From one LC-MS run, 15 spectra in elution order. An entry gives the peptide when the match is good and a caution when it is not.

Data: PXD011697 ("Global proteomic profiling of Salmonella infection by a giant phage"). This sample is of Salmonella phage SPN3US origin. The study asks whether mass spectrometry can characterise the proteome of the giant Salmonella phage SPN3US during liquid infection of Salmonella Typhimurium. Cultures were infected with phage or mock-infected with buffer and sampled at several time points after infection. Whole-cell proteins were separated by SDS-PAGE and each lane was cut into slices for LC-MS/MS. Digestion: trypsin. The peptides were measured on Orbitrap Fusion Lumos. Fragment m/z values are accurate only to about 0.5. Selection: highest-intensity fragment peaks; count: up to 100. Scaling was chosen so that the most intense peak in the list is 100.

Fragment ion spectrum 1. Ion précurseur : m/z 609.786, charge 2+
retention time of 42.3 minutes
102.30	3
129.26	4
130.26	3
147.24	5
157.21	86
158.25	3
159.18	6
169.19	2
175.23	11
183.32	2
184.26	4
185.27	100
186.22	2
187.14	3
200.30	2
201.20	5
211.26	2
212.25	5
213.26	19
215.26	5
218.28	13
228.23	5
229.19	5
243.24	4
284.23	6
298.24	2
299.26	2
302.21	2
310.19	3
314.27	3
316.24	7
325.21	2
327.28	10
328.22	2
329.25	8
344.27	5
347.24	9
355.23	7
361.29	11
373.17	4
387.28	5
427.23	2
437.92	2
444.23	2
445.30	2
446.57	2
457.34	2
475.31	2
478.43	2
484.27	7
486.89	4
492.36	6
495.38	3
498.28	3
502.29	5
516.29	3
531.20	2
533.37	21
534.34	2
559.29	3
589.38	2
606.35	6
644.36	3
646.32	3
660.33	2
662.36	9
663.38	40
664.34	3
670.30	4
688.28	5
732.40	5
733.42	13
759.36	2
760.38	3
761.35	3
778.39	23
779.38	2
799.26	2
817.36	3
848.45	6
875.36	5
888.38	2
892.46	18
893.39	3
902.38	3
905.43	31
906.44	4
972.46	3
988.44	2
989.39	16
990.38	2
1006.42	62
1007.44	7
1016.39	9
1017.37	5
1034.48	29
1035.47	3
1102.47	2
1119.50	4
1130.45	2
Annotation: y1 +R 175.23; y2 +W 361.29; y3 +M 492.36; y4 +N 606.35; y5 +G 663.38; y6 +N[Deamidated] 778.39; y7 +N 892.46; y8 +N 1006.42; y9 +I 1119.50; b2 +VI 213.26; b3 +N 327.28; y1-H2O 157.21; y2-NH3 344.27; y5-NH3 646.32; y6-H2O 760.38; y6-NH3 761.35; y8-NH3 989.39; b3-NH3 310.19; a2 185.27; W immonium 159.18; y5 isotope 664.34; y6 isotope 779.38; y7 isotope 893.39; y8-NH3 isotope 990.38; y8 isotope 1007.44
Sequence: VINNN[Deamidated]GNMWR
Reliability: fairly high
Lower-ranked matches: VINNNGDMWR, very low
The evidence is split between these peptides.
Bond coverage: 9 of 9

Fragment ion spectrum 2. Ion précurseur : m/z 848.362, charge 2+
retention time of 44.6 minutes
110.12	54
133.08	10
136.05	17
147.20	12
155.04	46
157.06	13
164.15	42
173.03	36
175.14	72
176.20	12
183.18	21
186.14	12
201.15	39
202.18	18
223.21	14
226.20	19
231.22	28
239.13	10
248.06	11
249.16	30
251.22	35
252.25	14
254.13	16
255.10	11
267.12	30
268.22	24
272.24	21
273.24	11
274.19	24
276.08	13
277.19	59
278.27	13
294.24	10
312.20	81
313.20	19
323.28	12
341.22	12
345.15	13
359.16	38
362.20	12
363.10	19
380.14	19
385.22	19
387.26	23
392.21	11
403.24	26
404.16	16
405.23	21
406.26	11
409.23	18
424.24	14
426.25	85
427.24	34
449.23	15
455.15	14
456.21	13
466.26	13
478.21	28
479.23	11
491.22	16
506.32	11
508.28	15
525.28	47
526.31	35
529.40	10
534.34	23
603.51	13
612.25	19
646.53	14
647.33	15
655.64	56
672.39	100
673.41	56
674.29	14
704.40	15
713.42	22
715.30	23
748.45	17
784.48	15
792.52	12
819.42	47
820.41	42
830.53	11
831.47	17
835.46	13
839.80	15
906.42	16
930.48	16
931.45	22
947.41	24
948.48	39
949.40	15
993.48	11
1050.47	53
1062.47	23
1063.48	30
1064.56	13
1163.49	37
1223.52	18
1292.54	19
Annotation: y1 +R 175.14; y2 +H 312.20; y3 +N 426.25; y4 +V 525.28; y5 +F 672.39; y6 +F 819.42; y7 +Q[Deamidated] 948.48; y8 +D 1063.48; y9 +C[Carbamidomethyl] 1223.52; y9^2 612.25; b2 +EA 201.15; b3 +A 272.24; y3-NH3 409.23; y4-NH3 508.28; y7-NH3 931.45; y10-H2O 1292.54; b2-H2O 183.18; b3-H2O 254.13; b5-H2O 455.15; a2 173.03; H immonium 110.12; y3 isotope 427.24; y5 isotope 673.41; y7 isotope 949.40; y8 isotope 1064.56
Sequence: EAANSC[Carbamidomethyl]DQ[Deamidated]FFVNHR
Reliability: medium
Lower-ranked matches: EAANSC[Carbamidomethyl]DQFFVN[Deamidated]HR, very low
The site of the modification is ambiguous.

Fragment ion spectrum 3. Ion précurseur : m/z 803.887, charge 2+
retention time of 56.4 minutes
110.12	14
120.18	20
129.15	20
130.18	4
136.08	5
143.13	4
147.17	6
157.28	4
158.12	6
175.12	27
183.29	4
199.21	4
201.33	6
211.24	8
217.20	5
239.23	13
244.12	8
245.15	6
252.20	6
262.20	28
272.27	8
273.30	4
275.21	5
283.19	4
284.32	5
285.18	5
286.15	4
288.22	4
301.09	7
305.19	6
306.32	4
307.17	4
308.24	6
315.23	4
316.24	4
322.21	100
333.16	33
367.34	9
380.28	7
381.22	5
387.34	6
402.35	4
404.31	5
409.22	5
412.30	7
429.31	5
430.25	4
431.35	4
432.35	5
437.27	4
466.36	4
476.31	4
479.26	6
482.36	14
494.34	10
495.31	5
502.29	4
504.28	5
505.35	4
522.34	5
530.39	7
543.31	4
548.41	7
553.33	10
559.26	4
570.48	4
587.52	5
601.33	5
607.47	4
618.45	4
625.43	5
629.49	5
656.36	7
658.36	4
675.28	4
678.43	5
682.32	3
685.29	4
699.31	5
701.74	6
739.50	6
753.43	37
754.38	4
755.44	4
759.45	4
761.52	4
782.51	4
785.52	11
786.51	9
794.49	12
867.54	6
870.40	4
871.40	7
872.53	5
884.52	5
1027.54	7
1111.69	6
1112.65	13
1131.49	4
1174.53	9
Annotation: y1 +K 147.17; y2 +Q 275.21; y3 +H 412.30; y4 +F 559.26; y5 +P 656.36; y6 +P 753.43; y7 +N 867.54; y8 +C[Carbamidomethyl] 1027.54; y9 +F 1174.53; b2 +FN 262.20; b3 +A 333.16; b4 +V 432.35; y1-H2O 129.15; b2-H2O 244.12; b3-H2O 315.23; b3-NH3 316.24; a3 305.19; a4 404.31; p-H2O^2 794.49; H immonium 110.12; y6 isotope 754.38
Sequence: FNAVFC[Carbamidomethyl]NPPFHQK with an M+1 precursor
Reliability: high
Bond coverage: 11 of 12

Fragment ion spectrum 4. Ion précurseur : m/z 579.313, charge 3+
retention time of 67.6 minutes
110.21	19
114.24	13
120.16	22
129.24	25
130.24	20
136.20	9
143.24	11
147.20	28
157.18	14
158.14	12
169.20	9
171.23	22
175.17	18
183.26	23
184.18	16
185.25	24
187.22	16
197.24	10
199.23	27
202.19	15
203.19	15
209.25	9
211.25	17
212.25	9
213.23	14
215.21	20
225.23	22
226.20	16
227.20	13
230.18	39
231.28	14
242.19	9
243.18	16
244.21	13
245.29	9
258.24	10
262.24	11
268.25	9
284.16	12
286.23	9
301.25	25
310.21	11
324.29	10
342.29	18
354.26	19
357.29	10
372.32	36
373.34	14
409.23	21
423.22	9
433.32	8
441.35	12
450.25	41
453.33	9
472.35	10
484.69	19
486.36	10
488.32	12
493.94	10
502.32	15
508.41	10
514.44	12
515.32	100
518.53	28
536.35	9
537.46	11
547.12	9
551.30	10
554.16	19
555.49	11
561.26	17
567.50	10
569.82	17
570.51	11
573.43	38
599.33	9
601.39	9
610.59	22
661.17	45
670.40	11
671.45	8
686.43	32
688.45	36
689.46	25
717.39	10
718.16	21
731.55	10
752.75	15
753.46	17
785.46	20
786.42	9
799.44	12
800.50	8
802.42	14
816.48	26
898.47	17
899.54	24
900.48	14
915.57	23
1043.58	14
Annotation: y1 +K 147.20; y3 +PQ 372.32; y4 +N 486.36; y6 +AL 670.40; y7 +D 785.46; y8^2 +I 450.25; y9^2 +H 518.53; y10^2 +A 554.16; y11^2 +L 610.59; y12^2 +T 661.17; y13^2 +L 717.39; b2 +ND 230.18; b3 +A 301.25; b5 +LT 515.32; y3-H2O 354.26; b3-NH3 284.16; a2 202.19; y2-NH3 or b5^2 258.24; H immonium 110.21; y7 isotope 786.42
Sequence: NDALTLAHIDALNPQK with an M+2 precursor
Reliability: high
Bond coverage: 12 of 15

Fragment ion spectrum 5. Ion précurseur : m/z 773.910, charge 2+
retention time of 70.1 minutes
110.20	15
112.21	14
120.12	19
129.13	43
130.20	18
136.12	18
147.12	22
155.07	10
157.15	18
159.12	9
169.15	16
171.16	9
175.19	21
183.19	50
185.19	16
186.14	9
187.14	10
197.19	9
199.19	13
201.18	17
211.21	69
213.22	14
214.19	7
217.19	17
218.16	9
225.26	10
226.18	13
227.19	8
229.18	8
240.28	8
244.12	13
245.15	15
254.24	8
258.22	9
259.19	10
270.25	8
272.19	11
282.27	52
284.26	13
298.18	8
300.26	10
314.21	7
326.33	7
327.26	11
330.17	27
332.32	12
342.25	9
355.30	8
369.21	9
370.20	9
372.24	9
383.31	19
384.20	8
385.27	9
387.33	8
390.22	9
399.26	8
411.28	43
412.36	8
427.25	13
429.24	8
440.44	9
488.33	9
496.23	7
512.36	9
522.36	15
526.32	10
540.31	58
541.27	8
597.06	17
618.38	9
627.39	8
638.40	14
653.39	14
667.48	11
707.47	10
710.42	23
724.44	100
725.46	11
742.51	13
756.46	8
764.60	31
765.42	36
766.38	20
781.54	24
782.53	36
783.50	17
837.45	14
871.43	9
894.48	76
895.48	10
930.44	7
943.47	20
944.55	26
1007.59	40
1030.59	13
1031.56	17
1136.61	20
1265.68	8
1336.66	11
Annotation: y1 +R 175.19; y4 +STY 526.32; y5 +T 627.39; y6 +P 724.44; y7 +L 837.45; y8 +G 894.48; y9 +L 1007.59; y10 +E 1136.61; y11 +E 1265.68; y12 +A 1336.66; b2 +[Delta:H(2)C(2)]-LA 211.21; b3 +A 282.27; b4 +E 411.28; b5 +E 540.31; b6 +L 653.39; b7 +G 710.42; y1-H2O 157.15; b5-H2O 522.36; a1 112.21; a2 183.19; a3 254.24; a4 383.31; a5 512.36; p-H2O^2 764.60; Y immonium 136.12; b4 isotope 412.36; b5 isotope 541.27; y6 isotope 725.46; y8 isotope 895.48
Sequence: [Delta:H(2)C(2)]-LAAEELGLPTSTYR
Reliability: fairly high
Bond coverage: 10 of 13

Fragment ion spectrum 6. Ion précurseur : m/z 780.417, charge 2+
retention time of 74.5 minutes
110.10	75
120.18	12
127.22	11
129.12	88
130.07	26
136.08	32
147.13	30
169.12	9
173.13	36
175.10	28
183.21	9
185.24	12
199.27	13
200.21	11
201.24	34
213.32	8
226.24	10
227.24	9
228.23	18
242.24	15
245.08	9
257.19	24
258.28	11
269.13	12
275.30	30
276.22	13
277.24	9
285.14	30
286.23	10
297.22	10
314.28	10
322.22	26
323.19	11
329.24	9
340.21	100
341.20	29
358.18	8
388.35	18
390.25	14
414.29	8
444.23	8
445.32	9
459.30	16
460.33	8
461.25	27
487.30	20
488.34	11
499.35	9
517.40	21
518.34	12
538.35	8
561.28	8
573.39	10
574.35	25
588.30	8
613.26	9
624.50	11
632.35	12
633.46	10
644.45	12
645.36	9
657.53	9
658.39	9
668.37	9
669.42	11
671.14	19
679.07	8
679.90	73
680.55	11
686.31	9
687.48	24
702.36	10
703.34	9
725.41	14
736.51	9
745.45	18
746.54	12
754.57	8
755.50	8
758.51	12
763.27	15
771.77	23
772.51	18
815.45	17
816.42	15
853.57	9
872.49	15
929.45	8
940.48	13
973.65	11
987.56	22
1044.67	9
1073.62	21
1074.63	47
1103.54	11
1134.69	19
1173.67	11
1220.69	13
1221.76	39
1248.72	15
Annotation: y1 +K 147.13; y2 +K 275.30; y3 +L 388.35; y4 +E 517.40; y5 +D 632.35; y6 +L 745.45; y9 +TNL 1073.62; y10 +F 1220.69; b3 +AMH 340.21; b4 +F 487.30; b5 +T 588.30; b6 +N 702.36; b7 +L 815.45; y1-H2O 129.12; y4-H2O 499.35; b3-H2O 322.22; a2 175.10; a4 459.30; H immonium 110.10; F immonium 120.18
Sequence: AMHFTNLLDELKK
Reliability: high
Bond coverage: 10 of 12

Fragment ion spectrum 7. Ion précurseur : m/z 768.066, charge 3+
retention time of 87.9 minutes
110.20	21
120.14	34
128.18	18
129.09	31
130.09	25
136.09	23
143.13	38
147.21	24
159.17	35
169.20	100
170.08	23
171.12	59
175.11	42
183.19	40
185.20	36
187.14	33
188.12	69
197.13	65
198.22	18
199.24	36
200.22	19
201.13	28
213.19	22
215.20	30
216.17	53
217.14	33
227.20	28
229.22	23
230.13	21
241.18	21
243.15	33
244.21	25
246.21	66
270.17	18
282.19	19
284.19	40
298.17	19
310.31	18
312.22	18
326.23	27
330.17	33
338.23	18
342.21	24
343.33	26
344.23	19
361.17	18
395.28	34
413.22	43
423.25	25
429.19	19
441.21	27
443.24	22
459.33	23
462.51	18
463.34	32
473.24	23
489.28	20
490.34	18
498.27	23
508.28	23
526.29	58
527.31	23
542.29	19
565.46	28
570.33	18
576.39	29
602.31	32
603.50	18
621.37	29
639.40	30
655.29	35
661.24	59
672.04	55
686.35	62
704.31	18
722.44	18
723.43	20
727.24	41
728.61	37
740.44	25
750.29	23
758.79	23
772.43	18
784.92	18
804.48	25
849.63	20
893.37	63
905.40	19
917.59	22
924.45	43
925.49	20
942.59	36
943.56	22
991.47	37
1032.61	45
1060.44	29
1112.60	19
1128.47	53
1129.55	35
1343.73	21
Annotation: y1 +R 175.11; y2 +A 246.21; y3 +N[Deamidated] 361.17; y6 +PVE 686.35; y10 1060.44; y14^2 750.29; b2 +VL 213.19; b3 +L 326.23; b4 +H 463.34; b5 +L 576.39; b7 +ID 804.48; b8 +I 917.59; b8^2 459.33; b9 +D 1032.61; b10^2 +P 565.46; y2-NH3 229.22; a2 185.20; a3 298.17; y4-NH3 or y9^2 473.24; H immonium 110.20
Sequence: VLLHLIDIDPIDGSDPVEN[Deamidated]AR
Reliability: fairly high
Lower-ranked matches: VLLHLIDIDPIDGSDPVENAR[Deamidated], very low
The site of the modification is ambiguous.
Bond coverage: 13 of 20

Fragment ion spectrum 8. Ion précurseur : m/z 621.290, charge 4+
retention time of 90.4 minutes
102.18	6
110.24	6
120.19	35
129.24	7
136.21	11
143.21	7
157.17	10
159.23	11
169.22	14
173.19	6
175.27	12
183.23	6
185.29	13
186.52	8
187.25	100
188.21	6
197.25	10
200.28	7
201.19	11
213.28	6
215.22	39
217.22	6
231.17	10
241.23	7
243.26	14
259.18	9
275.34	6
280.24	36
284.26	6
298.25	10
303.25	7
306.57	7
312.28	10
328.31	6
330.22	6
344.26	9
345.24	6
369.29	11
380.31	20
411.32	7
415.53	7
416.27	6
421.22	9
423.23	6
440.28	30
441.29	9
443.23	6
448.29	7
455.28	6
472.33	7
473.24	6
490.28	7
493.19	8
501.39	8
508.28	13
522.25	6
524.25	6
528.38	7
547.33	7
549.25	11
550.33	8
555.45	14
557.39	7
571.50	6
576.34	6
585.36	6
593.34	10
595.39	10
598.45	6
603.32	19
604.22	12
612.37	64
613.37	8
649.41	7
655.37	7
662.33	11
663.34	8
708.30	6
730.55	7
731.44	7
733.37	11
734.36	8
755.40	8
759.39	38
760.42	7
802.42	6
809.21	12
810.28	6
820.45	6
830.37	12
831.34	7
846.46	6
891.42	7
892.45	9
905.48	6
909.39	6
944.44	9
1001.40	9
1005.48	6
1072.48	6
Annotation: y1 +R 175.27; y2 +H 312.28; y3 +G 369.29; y3^2 185.29; y4 +A 440.28; y5 +D 555.45; y6 +G 612.37; y7 +F 759.39; y7^2 380.31; y8 +A 830.37; y9 +N 944.44; y10 +G 1001.40; y10^2 501.39; y11 +A 1072.48; y12^2 +L 593.34; y18^2 905.48; b2 +TL 215.22; b3 +E 344.26; b12^2 649.41; y6-NH3 595.39; b2-H2O 197.25; b4-H2O 455.28; b6-H2O 655.37; a2 187.25; H immonium 110.24; F immonium 120.19; y4 isotope 441.29; y6 isotope 613.37; y7 isotope 760.42; y8 isotope 831.34
Sequence: TLEEAEAAVHDMLAGNAFGDAGHR
Reliability: high
Bond coverage: 15 of 23

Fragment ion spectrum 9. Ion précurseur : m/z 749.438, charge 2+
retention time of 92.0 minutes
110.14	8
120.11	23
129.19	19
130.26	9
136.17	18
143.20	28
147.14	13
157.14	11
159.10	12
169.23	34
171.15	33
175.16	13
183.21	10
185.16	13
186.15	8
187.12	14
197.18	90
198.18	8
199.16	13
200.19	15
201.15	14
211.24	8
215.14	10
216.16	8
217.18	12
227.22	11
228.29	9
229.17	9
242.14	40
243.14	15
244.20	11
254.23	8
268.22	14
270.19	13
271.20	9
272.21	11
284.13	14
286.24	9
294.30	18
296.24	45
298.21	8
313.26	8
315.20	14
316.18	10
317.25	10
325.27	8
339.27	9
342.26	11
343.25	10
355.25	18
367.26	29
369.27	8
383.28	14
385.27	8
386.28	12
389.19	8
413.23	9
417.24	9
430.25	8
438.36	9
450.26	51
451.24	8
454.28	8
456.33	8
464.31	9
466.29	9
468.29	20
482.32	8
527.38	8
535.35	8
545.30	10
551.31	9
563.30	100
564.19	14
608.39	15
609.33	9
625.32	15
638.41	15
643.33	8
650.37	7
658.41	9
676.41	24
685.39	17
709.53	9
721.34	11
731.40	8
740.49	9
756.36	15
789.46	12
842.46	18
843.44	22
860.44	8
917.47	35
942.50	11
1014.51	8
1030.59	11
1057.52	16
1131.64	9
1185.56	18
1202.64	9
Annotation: y1 +K 147.14; y2 +F 294.30; y4 +GD 466.29; y5 +P 563.30; y6 +L 676.41; y7 +I 789.46; y8 +A 860.44; y9 +G 917.47; y10 +I 1030.59; y11 +T 1131.64; y12 +A 1202.64; b2 +[Delta:H(2)C(2)]-VA 197.18; b3 +V 296.24; b4 +A 367.26; b5 +T 468.29; b7 +IG 638.41; b8 +A 709.53; y5-H2O 545.30; y6-H2O 658.41; y8-H2O 842.46; b5-H2O 450.26; a2 169.23; a3 268.22; a4 339.27; p-H2O^2 740.49; F immonium 120.11; b5-H2O isotope 451.24; y5 isotope 564.19
Sequence: [Delta:H(2)C(2)]-VAVATIGAILPGDFK
Reliability: fairly high
Bond coverage: 12 of 14

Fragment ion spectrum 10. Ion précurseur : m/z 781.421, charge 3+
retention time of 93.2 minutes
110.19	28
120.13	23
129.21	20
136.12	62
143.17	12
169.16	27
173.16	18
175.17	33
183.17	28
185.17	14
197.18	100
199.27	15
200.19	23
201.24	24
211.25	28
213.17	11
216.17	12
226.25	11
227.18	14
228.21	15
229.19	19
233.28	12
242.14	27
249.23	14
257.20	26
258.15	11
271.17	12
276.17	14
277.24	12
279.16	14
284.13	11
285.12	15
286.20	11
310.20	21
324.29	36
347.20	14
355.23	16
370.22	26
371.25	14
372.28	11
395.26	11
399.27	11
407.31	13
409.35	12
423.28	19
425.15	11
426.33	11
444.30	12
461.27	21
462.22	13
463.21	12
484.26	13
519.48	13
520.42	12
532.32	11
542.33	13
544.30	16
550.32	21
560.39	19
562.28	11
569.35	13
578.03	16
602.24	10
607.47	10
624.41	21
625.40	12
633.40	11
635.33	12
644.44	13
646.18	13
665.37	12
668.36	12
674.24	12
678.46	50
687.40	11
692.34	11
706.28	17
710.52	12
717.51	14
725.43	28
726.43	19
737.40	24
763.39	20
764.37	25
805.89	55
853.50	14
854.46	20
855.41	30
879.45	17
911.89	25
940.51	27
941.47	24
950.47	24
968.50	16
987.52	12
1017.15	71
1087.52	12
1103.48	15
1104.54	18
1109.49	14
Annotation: y1 +R 175.17; y4 +IFD 550.32; y5 +D 665.37; y6 +V 764.37; y7 +D 879.45; y8 +A 950.47; y9 +H 1087.52; y11^2 +VT 644.44; y13^2 +GE 737.40; y14^2 +H 805.89; y15^2 +V 855.41; y16^2 +L 911.89; y17^2 +L 968.50; y18^2 +P 1017.15; y18^3 678.46; b2 +[Delta:H(2)C(2)]-LG 197.18; b3 +I 310.20; b4 +P 407.31; b6 +LL 633.40; b11^2 578.03; a2 169.16; H immonium 110.19; F immonium 120.13
Sequence: [Delta:H(2)C(2)]-LGIPLLVHGEVTHADVDIFDR
Reliability: fairly high
Bond coverage: 16 of 20

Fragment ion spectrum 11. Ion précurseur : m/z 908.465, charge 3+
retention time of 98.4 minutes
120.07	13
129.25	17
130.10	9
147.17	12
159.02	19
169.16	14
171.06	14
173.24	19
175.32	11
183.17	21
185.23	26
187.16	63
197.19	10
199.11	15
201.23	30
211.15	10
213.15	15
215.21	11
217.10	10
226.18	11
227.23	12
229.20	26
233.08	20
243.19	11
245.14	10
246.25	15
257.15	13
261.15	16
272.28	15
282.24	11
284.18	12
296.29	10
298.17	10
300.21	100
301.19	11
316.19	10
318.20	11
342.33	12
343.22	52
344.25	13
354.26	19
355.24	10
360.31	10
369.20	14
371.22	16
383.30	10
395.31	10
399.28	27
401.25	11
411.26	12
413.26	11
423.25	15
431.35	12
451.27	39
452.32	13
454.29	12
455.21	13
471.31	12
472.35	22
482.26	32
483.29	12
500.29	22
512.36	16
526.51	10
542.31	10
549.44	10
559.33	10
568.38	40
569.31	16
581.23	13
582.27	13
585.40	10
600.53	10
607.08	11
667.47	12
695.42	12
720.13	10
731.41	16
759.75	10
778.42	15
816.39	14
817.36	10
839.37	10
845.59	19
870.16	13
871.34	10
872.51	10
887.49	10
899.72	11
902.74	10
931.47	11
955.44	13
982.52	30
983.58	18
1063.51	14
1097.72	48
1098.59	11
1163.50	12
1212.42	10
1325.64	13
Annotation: y1 +K 147.17; y2 +V 246.25; y3 +P 343.22; y4 +Q 471.31; y5 +P 568.38; y6 +Y 731.41; y7 +N 845.59; y8 +H 982.52; y9 +N[Deamidated] 1097.72; y9^2 549.44; y11 +LD 1325.64; y12^2 +I 720.13; b2 +GE 187.16; b3 +L 300.21; b4 +V 399.28; b5 +T 500.29; y2-NH3 229.20; y4-NH3 454.29; b5-H2O 482.26; a4 371.22; a5 472.35; p-H2O^3 902.74; b5-H2O isotope 483.29; y5 isotope 569.31; y8 isotope 983.58; y9 isotope 1098.59
Sequence: GELVTVSETLQQILDN[Deamidated]HNYPQPVK
Reliability: fairly high
Lower-ranked matches: GELVTVSETLQQILDNHN[Deamidated]YPQPVK, very low
The site of the modification is ambiguous.
Bond coverage: 15 of 23

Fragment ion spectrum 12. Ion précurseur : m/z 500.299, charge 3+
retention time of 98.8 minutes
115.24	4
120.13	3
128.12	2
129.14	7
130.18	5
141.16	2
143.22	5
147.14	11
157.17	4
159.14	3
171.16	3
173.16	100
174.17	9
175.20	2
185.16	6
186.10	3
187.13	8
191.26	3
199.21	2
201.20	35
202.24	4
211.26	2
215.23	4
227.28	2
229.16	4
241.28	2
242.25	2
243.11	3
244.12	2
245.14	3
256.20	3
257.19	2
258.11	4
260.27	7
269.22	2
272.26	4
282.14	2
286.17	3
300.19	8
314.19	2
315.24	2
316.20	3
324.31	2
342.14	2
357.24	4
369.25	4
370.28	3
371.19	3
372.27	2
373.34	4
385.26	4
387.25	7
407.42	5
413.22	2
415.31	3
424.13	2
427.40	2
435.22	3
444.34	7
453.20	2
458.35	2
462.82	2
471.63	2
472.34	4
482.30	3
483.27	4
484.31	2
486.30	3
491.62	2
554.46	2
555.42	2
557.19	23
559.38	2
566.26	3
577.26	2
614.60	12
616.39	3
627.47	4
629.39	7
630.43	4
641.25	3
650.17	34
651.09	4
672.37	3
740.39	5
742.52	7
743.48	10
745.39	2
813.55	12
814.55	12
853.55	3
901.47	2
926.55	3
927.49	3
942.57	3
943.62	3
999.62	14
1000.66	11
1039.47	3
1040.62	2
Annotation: y1 +K 147.14; y2 +I 260.27; y3 +I 373.34; y4 +A 444.34; y5 +K[Carbamidomethyl] 629.39; y6 +L 742.52; y7 +A 813.55; y8 +E 942.57; y9 +G 999.62; y11^2 +DI 614.60; y12^2 +A 650.17; b2 +SL 201.20; b3 +A 272.26; b4 +D 387.25; y1-H2O 129.14; b5-H2O 482.30; a2 173.16; y10^2 or b6 557.19; y5 isotope 630.43; y9 isotope 1000.66
Sequence: SLADIGEALK[Carbamidomethyl]AIIK
Reliability: medium

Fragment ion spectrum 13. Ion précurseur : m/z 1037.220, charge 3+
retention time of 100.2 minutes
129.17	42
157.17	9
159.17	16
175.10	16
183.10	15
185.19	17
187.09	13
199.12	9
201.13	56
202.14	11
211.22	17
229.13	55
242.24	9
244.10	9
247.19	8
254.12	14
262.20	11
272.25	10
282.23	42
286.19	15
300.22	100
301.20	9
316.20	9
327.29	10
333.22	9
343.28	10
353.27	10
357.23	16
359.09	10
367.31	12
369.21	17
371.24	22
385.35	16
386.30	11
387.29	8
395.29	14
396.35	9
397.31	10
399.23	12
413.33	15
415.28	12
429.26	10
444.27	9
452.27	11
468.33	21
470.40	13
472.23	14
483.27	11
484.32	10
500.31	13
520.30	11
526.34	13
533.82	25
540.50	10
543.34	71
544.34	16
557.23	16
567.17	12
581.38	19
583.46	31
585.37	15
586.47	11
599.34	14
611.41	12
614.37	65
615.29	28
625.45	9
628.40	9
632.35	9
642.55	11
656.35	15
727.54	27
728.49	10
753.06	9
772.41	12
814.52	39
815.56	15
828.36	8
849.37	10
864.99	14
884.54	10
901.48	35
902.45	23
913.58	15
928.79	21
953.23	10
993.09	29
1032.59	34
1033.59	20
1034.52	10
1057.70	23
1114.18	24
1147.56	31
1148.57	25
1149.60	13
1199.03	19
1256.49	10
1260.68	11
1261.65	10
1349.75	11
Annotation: no assignments
Sequence: no confident match

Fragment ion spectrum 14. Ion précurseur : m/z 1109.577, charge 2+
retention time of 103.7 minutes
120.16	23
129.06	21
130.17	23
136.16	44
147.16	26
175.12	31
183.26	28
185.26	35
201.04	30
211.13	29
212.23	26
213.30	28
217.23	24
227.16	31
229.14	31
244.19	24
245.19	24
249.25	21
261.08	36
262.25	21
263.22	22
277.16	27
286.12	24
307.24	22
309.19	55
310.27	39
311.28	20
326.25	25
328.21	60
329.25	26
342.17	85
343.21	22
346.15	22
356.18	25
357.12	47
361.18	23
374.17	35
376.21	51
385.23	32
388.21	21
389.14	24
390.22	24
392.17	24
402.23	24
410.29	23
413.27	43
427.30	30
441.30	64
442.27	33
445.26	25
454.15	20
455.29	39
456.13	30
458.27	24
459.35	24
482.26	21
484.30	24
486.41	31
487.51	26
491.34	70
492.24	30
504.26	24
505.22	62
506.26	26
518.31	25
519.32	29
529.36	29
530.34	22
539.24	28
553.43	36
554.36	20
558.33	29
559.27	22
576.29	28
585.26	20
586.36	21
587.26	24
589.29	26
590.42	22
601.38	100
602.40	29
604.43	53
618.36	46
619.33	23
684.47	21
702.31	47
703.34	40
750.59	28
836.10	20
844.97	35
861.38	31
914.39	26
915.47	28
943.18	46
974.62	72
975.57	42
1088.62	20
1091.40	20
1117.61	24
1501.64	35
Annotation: y1 +R 175.12; y3 +GN 346.15; y5 +WG 589.29; y6 +I 702.31; y8 +PD 914.39; b2 +LD 229.14; b3 +L 342.17; b4 +V 441.30; b5 +Y 604.43; y3-H2O 328.21; y4-H2O 385.23; b2-H2O 211.13; b5-H2O 586.36; a2 201.04; a5 576.29; Y immonium 136.16
Sequence: LDLVYLPMGVTTPDIWGGNR with an M+1 precursor
Reliability: fairly high
Bond coverage: 9 of 19

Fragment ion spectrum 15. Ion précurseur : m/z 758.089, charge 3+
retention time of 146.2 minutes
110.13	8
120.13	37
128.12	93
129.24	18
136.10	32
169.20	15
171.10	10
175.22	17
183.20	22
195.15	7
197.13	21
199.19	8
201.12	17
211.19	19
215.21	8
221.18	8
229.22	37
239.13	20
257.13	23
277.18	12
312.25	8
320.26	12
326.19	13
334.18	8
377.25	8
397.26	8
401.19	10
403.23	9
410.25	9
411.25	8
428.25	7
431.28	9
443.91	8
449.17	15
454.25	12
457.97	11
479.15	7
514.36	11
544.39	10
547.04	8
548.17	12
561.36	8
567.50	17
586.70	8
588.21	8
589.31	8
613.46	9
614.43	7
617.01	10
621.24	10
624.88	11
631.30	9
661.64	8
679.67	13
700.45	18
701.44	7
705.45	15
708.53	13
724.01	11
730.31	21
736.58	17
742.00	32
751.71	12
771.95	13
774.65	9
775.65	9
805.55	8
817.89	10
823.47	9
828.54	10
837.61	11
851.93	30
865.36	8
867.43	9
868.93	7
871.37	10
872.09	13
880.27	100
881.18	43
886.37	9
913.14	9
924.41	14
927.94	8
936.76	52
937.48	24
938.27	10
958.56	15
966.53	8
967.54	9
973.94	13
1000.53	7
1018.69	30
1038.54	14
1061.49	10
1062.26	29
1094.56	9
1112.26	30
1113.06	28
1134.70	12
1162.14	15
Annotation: y1 +R 175.22; y10^2 588.21; y13^2 +IAL 736.58; y14^2 +A 771.95; y15^2 +I 828.54; y19^2 1038.54; b2 +[Delta:H(2)C(2)]-VA 197.13; b3 +E 326.19; b4 +A 397.26; b5 +G 454.25; b7 +YI 730.31; a2 169.20; Y immonium 136.10
Sequence: [Delta:H(2)C(2)]-VAEAGYIAIALNDTTEVVIKR
Reliability: very low